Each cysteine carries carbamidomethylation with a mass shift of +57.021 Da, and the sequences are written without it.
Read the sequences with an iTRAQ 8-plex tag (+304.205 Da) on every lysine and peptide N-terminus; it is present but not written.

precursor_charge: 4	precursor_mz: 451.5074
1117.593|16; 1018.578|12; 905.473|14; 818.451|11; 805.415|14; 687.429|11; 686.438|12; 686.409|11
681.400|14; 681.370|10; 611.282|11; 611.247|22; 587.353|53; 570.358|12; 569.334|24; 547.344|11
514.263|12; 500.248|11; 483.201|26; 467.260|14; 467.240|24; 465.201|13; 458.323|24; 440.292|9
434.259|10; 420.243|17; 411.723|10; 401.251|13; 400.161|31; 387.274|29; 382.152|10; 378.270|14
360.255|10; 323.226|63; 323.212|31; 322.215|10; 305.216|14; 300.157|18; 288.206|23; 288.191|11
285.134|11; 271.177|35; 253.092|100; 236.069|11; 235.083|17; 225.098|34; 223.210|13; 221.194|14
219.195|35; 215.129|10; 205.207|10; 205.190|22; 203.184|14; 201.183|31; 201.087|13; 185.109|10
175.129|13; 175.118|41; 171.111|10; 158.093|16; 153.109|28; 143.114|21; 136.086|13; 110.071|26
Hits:
1. DHFTQLAVEAVLR (99%)
Formula: C74[13C]7H131N22[15N]O23
Monoisotopic mass: 1801.9993 Da
Intensity explained: 29%
Backbone bonds with an ion: 8 of 12
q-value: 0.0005
Measured neutral mass: 1802.000 Da
Fragment matches:
ion	m/z
Imm-H	110.07
y1-NH3	158.09
y1	175.12
y2-NH3	271.18
y2	288.21
internal AVE	300.16
cleaved tag	305.22
y3	387.27
b1	420.24
b5++	467.24
y5-H2O	569.33
y5	587.35
y6	686.41
b4	805.42
b7	1117.59

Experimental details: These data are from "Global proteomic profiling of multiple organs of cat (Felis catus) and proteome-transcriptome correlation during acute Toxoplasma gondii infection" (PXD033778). Sampled organism(s): Felis catus. Sample details: time: 7 days post-infection. Digestion was done with trypsin. Acquisition was done on TripleTOF 5600.